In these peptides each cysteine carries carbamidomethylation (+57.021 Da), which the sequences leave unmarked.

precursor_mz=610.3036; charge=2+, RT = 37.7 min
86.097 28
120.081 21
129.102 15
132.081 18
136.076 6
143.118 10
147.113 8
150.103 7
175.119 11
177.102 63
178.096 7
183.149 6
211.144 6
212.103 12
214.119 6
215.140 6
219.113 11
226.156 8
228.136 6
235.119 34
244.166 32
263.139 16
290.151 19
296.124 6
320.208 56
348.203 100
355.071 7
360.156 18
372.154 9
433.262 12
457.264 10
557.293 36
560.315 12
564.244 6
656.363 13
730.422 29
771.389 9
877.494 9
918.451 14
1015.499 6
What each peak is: none made
Possible sequences: unassigned
Precursor neutral mass: 1218.593 Da

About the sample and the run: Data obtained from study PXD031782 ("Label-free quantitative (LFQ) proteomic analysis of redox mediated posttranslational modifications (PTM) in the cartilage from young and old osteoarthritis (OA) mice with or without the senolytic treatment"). The sample was sourced from Mus musculus. Sample conditions: strain: C57BL/6; material: knee joint cartilage; health: osteoarthritis (anterior cruciate ligament transection). Peptides were generated by digestion with trypsin. Note that the instrument was Q Exactive HF.